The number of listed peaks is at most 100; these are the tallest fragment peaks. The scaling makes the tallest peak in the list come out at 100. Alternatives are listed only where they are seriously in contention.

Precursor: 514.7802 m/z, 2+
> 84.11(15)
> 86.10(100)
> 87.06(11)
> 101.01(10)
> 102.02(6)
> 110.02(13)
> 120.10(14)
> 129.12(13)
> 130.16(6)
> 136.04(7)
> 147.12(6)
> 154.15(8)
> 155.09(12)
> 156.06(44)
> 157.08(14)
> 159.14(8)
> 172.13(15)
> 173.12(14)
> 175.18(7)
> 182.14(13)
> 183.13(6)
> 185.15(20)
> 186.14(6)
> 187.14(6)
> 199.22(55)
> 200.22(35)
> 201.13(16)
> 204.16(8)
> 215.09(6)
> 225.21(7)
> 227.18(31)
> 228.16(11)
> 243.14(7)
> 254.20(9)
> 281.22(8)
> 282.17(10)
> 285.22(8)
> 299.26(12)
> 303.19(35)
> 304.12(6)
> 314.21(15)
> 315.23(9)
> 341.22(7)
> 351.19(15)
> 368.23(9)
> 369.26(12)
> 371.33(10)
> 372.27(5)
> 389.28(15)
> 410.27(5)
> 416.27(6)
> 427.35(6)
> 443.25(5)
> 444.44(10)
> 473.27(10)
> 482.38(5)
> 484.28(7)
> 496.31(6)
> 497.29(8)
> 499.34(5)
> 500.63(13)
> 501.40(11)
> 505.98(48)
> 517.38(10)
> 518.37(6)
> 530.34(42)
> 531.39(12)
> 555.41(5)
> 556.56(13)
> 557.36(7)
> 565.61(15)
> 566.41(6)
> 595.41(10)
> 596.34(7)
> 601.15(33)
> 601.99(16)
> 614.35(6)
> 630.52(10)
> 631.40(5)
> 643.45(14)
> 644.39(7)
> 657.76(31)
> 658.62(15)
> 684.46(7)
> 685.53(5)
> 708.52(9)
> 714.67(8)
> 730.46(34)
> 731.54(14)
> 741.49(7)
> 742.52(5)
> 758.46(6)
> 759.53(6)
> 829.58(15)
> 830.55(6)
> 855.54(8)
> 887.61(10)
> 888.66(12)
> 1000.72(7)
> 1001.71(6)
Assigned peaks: 86.10 -> immonium L/I; 505.98 -> parent-H2O++; 156.06 -> y1; 530.34 -> y5; 303.19 -> y2; 730.46 -> y7; 829.58 -> y8; 172.13 -> a2; 731.54 -> y7 isotope; 120.10 -> immonium F; 643.45 -> y6; 110.02 -> immonium H; 182.14 -> b2-H2O; 531.39 -> y5 isotope; 369.26 -> b4-NH3; 299.26 -> b3; 282.17 -> b3-NH3; 595.41 -> b7-H2O; 473.27 -> y4; 708.52 -> b8-H2O; 368.23 -> b4-H2O; 281.22 -> b3-H2O; 855.54 -> b9-H2O; 285.22 -> y2-H2O; 644.39 -> y6 isotope; 830.55 -> y8 isotope; 416.27 -> y3; 499.34 -> b5; 482.38 -> b5-NH3
Possible identities: {"QAVSLGGIFH": "confident"}
Intensity explained: 41%; Taxon: Toxoplasma gondii; Observed mass: 1027.546 Da

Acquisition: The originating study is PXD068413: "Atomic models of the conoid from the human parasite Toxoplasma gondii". Species sampled: Toxoplasma gondii. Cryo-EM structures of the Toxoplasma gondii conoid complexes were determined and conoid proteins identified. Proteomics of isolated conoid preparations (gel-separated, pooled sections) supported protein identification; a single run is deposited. Proteolysis: trypsin. Tandem mass spectra were obtained on Orbitrap Eclipse. Fragment tolerance: 0.5 m/z.